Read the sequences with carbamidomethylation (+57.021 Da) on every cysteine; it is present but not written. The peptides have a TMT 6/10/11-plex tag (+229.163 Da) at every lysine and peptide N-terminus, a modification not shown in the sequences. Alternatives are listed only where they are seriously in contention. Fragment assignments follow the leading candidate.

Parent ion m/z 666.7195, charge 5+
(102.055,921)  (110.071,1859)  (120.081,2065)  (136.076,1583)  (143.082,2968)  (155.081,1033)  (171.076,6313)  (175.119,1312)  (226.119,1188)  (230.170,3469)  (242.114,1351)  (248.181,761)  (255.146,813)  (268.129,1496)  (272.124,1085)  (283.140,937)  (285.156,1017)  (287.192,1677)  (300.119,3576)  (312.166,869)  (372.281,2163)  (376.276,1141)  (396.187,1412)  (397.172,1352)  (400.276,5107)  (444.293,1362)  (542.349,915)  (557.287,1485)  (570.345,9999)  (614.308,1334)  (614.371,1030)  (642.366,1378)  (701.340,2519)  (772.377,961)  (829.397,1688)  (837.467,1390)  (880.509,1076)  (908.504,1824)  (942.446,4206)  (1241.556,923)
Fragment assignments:
175.119  y1+
557.287  y5+
614.308  y6+
701.340  y7+
772.377  y8+
829.397  y9+
942.446  y10+
1241.556  y13+
287.192  b1+
400.276  b2+
570.345  b4+
837.467  b7+
908.504  b8+
255.146  y2-NH3+
312.166  y3-NH3+
372.281  a2+
542.349  a4+
880.509  a8+
143.082  internal P[+15.9949]G-CO
155.081  internal PG
171.076  internal P[+15.9949]G
226.119  internal PQ
242.114  internal GAP[+15.9949]
268.129  internal GP[+15.9949]P
283.140  internal GPQ
300.119  internal P[+15.9949]GE
396.187  internal P[+15.9949]GPQ
397.172  internal PP[+15.9949]GE
102.055  Imm-E
120.081  Imm-F
230.170  whole tag
Best candidate: GLP[+15.9949]GP[+15.9949]PGAP[+15.9949]GPQGFQGPP[+15.9949]GEP[+15.9949]GEP[+15.9949]GASGPMGPR
Confidence: doubtful, 20%
Other possibilities: GLP[+15.9949]GPP[+15.9949]GAP[+15.9949]GP[+15.9949]QGFQGPPGEP[+15.9949]GEP[+15.9949]GASGPMGPR [doubtful, 15%]
Neutral mass: 3328.561 Da

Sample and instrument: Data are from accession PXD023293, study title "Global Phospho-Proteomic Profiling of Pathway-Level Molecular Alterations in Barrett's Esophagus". The sample is from Homo sapiens. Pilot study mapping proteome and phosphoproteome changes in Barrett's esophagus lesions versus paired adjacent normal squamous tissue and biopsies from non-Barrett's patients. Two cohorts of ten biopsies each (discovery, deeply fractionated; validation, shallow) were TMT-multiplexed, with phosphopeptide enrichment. Recorded for this sample: material: esophageal biopsy; multiplexed: Barrett's esophagus, paired adjacent normal and non-Barrett's control biopsies. The digesting enzyme was trypsin. The measurements were made on Q Exactive HF-X. These are deconvoluted peaks, so an ion of higher charge, the precursor included, can appear at its 1+ m/z.